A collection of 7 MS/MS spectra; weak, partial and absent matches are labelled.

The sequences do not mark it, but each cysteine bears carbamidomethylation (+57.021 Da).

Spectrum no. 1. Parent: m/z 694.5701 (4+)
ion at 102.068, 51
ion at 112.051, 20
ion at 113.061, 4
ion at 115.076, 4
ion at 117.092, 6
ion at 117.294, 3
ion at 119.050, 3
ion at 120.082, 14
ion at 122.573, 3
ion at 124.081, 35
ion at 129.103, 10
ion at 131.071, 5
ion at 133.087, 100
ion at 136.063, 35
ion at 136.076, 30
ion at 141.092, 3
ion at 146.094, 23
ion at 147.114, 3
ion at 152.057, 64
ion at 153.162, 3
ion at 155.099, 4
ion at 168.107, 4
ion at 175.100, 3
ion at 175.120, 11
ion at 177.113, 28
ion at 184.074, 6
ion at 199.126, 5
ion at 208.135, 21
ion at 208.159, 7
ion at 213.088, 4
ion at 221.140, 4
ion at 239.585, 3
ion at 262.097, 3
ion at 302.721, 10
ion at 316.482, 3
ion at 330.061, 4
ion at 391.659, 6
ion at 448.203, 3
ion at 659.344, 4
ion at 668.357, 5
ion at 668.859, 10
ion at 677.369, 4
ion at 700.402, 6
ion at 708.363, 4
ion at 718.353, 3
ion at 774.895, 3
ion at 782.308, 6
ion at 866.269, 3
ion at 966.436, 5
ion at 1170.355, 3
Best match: RHEDEDLAY[+79.9663]PDPERPSSPSLLDR isolated at M+1 (low); RHEDEDLAYPDPERPSS[+79.9663]PSLLDR isolated at M+1 (very low)
Annotated peaks for the leading candidate: 175.120 -> y1+, 700.402 -> y6+, 677.369 -> y12++, 782.308 -> b6+, 391.659 -> b6++, 448.203 -> b7++, 966.436 -> b8+, 668.357 -> y12-H2O++, 668.859 -> y12-NH3++, 774.895 -> y14-NH3++, 136.076 -> immonium Y

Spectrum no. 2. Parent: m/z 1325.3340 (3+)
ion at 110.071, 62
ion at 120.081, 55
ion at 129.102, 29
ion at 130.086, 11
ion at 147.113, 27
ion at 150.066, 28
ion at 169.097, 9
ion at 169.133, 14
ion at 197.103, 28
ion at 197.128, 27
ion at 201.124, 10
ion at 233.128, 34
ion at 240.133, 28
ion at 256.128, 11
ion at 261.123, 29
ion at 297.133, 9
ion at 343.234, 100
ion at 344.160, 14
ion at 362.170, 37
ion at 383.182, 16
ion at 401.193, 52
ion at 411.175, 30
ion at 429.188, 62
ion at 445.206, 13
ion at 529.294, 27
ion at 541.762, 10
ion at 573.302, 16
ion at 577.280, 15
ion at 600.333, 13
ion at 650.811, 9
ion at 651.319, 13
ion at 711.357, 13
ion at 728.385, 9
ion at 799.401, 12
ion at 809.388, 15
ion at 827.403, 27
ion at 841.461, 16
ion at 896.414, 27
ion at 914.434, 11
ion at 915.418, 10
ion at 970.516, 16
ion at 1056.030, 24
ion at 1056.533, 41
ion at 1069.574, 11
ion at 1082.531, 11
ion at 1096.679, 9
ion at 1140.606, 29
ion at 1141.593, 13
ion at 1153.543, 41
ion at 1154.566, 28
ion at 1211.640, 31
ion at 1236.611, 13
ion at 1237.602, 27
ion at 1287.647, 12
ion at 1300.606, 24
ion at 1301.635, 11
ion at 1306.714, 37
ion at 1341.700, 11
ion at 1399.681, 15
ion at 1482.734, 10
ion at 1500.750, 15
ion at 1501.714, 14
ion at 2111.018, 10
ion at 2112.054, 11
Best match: GFSHPTTVSPAAFVTPYTPLTSDEKEAAVEIQAGEPVK isolated at M+2 (high)
PTMs: none; Calculated mass: 3970.9840 Da; Explained intensity: 75%; Bond coverage: 20 of 37; Order not fixed by the main ion series: G1-H4, P5-V8, P10-A11, Y17-T18, P19-E26, G34-E35, P36-V37
Annotated peaks: 147.113 -> y1+, 343.234 -> y3+, 529.294 -> y5+, 600.333 -> y6+, 728.385 -> y7+, 841.461 -> y8+, 970.516 -> y9+, 1069.574 -> y10+, 1140.606 -> y11+, 1211.640 -> y12+, 1056.030 -> y20++, 1236.611 -> y23++, 429.188 -> b4+, 827.403 -> b8+, 914.434 -> b9+, 1082.531 -> b11+, 541.762 -> b11++, 1153.543 -> b12+, 577.280 -> b12++, 1300.606 -> b13+, 650.811 -> b13++, 1399.681 -> b14+, 1500.750 -> b15+, 799.401 -> b16++, 1501.714 -> b29++, 129.102 -> y1-H2O+, 130.086 -> y1-NH3+, 711.357 -> y7-NH3+, 411.175 -> b4-H2O+, 809.388 -> b8-H2O+, 896.414 -> b9-H2O+, 1482.734 -> b15-H2O+, 169.097 -> internal PA, 169.133 -> internal PV-CO, 197.128 -> internal PV, 233.128 -> internal PY-CO, 240.133 -> internal PAA, 256.128 -> internal SPA, 261.123 -> internal PY, 344.160 -> internal TPY-H2O, 362.170 -> internal TPY, 110.071 -> immonium H, 120.081 -> immonium F, 1056.533 -> y20++ isotope

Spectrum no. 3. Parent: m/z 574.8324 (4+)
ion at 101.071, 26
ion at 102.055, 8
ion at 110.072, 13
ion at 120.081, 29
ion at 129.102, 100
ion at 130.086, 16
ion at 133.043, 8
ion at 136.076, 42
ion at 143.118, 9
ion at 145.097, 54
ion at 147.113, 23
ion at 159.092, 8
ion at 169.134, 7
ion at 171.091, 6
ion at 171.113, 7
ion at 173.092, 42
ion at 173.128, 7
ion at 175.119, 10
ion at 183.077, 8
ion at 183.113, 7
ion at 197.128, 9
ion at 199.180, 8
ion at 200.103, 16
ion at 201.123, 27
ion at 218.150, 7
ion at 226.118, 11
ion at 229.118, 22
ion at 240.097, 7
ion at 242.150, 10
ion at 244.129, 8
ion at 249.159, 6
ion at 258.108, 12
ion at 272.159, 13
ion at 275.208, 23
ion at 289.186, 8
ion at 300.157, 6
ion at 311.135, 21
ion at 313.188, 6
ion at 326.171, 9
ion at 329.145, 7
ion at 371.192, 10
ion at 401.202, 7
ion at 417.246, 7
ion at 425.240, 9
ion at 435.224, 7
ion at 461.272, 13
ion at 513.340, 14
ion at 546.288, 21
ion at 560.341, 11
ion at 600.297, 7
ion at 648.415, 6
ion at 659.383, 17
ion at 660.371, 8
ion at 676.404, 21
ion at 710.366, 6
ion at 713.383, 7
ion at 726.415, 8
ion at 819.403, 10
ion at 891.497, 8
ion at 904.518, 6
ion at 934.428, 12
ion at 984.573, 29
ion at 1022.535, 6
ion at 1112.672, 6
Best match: TAVEAQLLQEVKPVEVVADKK isolated at M+2 (high)
PTMs: none; Calculated mass: 2293.2893 Da; Explained intensity: 50%; Bond coverage: 11 of 20; Order not fixed by the main ion series: T1-A2, A5-Q6, L8-V11, P13-V16, A18-D19
Annotated peaks: 147.113 -> y1+, 275.208 -> y2+, 461.272 -> y4+, 560.341 -> y5+, 984.573 -> y9+, 1112.672 -> y10+, 173.092 -> b2+, 272.159 -> b3+, 401.202 -> b4+, 600.297 -> b6+, 713.383 -> b7+, 129.102 -> y1-H2O+, 130.086 -> y1-NH3+, 726.415 -> y13-NH3++, 145.097 -> a2+, 300.157 -> internal AVE, 311.135 -> internal EAQ-H2O, 313.188 -> internal AQL, 326.171 -> internal PVE, 329.145 -> internal EAQ, 371.192 -> internal LQE, 425.240 -> internal PVEV, 101.071 -> immonium Q, 102.055 -> immonium E

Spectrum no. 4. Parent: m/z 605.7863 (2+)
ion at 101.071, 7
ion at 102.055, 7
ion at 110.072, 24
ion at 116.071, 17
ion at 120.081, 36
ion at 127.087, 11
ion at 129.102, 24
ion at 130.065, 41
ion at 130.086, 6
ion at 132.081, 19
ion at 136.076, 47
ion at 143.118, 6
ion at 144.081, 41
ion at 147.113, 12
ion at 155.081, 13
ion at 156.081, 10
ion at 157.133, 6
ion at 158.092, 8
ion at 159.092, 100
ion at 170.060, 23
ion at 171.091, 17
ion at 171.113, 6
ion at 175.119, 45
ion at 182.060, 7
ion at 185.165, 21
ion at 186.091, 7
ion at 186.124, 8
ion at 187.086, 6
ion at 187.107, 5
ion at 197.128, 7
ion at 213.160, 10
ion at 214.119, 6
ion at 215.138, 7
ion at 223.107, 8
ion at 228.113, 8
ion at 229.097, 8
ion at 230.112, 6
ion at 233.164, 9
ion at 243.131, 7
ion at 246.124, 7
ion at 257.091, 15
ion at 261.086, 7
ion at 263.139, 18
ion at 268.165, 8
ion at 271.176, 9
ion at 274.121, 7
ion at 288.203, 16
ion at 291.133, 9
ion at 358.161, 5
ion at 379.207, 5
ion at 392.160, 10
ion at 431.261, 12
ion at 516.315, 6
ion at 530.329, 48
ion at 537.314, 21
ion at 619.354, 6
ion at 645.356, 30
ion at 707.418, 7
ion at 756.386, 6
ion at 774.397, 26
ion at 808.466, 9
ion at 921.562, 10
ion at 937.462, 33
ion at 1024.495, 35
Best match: WSYEDVE[+14.0157]IR (fairly high)
PTMs: methylation on E7; Calculated mass: 1209.5666 Da; Precursor mass error: -7.1 ppm; Explained intensity: 43%; Bond coverage: 8 of 8; Order not fixed by the main ion series: none
Annotated peaks: 175.119 -> y1+, 288.203 -> y2+, 431.261 -> y3+, 530.329 -> y4+, 645.356 -> y5+, 774.397 -> y6+, 937.462 -> y7+, 1024.495 -> y8+, 274.121 -> b2+, 158.092 -> y1-NH3+, 271.176 -> y2-NH3+, 756.386 -> y6-H2O+, 246.124 -> a2+, 358.161 -> internal DVE[+14.0157], 102.055 -> immonium E, 136.076 -> immonium Y, 159.092 -> immonium W

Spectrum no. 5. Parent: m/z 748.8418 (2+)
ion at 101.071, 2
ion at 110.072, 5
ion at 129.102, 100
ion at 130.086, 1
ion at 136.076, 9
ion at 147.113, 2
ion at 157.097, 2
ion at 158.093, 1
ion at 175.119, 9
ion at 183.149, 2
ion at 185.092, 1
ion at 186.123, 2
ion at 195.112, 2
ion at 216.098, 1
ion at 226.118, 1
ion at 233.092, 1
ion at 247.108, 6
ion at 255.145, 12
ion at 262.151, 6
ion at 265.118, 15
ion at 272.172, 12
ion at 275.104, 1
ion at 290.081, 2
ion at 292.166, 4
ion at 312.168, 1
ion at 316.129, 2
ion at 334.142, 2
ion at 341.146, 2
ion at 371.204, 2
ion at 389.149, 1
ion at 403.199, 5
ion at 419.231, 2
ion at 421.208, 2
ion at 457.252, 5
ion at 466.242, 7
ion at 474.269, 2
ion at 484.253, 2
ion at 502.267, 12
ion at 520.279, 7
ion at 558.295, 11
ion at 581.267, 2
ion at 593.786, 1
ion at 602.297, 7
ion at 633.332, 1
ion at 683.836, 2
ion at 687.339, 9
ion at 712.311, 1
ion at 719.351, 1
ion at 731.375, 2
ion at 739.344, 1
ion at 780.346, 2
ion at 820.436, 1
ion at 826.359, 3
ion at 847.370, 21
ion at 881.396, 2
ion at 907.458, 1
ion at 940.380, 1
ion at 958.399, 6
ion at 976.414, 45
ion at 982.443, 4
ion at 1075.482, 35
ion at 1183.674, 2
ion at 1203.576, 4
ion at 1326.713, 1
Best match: EYKVECETGQPR isolated at M+1 (high)
PTMs: only the fixed ones; Calculated mass: 1494.6773 Da; Explained intensity: 57%; Bond coverage: 9 of 11; Order not fixed by the main ion series: E1-Y2, G9-Q10
Annotated peaks: 175.119 -> y1+, 272.172 -> y2+, 457.252 -> y4+, 558.295 -> y5+, 687.339 -> y6+, 847.370 -> y7+, 976.414 -> y8+, 1075.482 -> y9+, 1203.576 -> y10+, 602.297 -> y10++, 421.208 -> b3+, 520.279 -> b4+, 158.093 -> y1-NH3+, 255.145 -> y2-NH3+, 958.399 -> y8-H2O+, 593.786 -> y10-NH3++, 275.104 -> b2-H2O+, 403.199 -> b3-H2O+, 502.267 -> b4-H2O+, 265.118 -> a2+, 739.344 -> prec-H2O++, 226.118 -> internal QP, 290.081 -> internal EC, 292.166 -> internal YK, 389.149 -> internal VEC, 101.071 -> immonium Q, 136.076 -> immonium Y

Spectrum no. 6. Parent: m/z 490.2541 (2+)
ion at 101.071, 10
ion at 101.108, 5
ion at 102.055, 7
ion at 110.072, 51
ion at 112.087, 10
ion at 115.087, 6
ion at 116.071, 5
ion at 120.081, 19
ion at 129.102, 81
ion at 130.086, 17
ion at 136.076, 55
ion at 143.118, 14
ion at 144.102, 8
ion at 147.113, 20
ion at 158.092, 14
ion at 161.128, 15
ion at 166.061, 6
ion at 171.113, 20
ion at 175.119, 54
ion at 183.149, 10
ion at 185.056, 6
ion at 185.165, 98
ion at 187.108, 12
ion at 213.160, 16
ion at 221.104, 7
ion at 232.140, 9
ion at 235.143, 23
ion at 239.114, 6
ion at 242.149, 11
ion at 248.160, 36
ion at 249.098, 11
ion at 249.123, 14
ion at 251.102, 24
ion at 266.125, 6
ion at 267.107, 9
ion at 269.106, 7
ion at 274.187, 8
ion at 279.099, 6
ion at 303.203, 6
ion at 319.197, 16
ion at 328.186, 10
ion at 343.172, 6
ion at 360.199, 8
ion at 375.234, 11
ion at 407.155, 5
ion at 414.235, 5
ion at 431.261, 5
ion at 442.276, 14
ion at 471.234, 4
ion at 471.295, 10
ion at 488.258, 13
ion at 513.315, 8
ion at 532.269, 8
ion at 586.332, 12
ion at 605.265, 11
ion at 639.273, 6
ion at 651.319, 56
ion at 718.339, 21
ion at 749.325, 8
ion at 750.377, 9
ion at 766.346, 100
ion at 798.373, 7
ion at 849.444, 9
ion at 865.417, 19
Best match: LVDYQQGR isolated at M+1 (high)
PTMs: none; Calculated mass: 977.4930 Da; Explained intensity: 47%; Bond coverage: 7 of 7; Order not fixed by the main ion series: none
Annotated peaks: 175.119 -> y1+, 232.140 -> y2+, 360.199 -> y3+, 488.258 -> y4+, 651.319 -> y5+, 766.346 -> y6+, 865.417 -> y7+, 213.160 -> b2+, 328.186 -> b3+, 158.092 -> y1-NH3+, 343.172 -> y3-NH3+, 471.234 -> y4-NH3+, 749.325 -> y6-NH3+, 185.165 -> a2+, 251.102 -> internal DY-CO, 279.099 -> internal DY, 407.155 -> internal DYQ, 101.071 -> immonium Q, 112.087 -> immonium R-NH3, 136.076 -> immonium Y

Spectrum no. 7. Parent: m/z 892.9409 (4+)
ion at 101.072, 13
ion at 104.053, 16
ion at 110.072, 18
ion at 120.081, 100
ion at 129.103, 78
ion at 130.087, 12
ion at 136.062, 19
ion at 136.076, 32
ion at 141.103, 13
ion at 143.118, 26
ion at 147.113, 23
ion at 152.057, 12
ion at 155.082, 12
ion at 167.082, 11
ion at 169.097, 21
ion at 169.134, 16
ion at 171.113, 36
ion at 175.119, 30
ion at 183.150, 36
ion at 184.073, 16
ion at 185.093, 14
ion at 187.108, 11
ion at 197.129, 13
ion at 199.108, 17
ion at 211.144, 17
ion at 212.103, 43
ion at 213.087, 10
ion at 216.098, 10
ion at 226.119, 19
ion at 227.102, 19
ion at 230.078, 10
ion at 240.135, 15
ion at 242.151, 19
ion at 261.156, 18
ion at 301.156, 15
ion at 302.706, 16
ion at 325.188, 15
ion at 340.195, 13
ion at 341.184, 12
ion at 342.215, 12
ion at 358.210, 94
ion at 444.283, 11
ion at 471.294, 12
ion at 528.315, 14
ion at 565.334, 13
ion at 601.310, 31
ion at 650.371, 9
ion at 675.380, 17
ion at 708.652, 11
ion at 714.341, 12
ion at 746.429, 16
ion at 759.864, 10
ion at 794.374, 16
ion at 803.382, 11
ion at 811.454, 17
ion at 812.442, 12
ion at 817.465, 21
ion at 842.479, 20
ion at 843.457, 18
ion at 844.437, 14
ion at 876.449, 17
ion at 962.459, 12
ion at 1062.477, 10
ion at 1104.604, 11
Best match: GLAPPIEKPPT[+79.9663]PPPSEASMSANDVSSLAAFGLPNK isolated at M+1 (medium); GLAPPIEKPPTPPPS[+79.9663]EASMSANDVSSLAAFGLPNK isolated at M+1 (very low); GLAPPIEKPPTPPPSEAS[+79.9663]MSANDVSSLAAFGLPNK isolated at M+1 (very low)
Annotated peaks for the leading candidate: 147.113 -> y1+, 261.156 -> y2+, 358.210 -> y3+, 471.294 -> y4+, 528.315 -> y5+, 675.380 -> y6+, 746.429 -> y7+, 817.465 -> y8+, 1104.604 -> y11+, 171.113 -> b2+, 242.151 -> b3+, 129.103 -> y1-H2O+, 130.087 -> y1-NH3+, 341.184 -> y3-NH3+, 143.118 -> a2+, 325.188 -> internal LPN, 565.334 -> internal PPIEK, 104.053 -> immonium M, 120.081 -> immonium F

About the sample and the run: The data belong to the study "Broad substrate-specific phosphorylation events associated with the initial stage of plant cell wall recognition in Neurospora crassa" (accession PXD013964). Sampled organism(s): Neurospora crassa. The protease here was trypsin. Tandem mass spectra were obtained on Q Exactive.